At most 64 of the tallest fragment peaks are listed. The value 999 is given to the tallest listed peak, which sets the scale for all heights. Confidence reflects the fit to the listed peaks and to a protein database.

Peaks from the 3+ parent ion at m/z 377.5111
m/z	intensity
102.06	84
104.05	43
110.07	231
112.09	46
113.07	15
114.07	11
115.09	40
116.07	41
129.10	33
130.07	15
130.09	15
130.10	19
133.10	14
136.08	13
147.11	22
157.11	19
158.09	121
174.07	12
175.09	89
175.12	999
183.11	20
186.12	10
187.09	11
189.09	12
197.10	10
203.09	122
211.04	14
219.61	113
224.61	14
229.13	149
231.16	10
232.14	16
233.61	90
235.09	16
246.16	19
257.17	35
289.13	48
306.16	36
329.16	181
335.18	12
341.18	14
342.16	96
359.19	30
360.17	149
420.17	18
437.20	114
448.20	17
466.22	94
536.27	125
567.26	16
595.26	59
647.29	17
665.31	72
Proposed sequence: RGN[+0.9840]HEVMMR
Confidence: firm, 98%
Close rivals: none
Modifications: deamidation on N3 | Calculated monoisotopic mass: 1129.5121 Da | Share of listed intensity explained: 66% | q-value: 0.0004 | Source protein: Aconitate hydratase A (citB, P09339) | Residues: 726-734 | Stretches of unproven order: R1-N3
Ions assigned:
175.12 y1
306.16 y2
437.20 y3
536.27 y4
665.31 y5
329.16 b3
466.22 b4
233.61 b4++
595.26 b5
157.11 y1-H2O
158.09 y1-NH3
289.13 y2-NH3
420.17 y3-NH3
197.10 b2-NH3
224.61 b4-H2O++
567.26 a5
102.06 E immonium
104.05 M immonium
110.07 H immonium
112.09 R-NH3 immonium

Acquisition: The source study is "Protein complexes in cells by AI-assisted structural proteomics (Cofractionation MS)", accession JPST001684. Species: Bacillus subtilis subsp. subtilis str. 168. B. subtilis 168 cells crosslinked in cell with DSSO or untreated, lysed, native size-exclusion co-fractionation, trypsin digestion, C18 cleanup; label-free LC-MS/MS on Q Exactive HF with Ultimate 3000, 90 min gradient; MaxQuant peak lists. Experimental condition: strain: 168. Digestion was done with trypsin.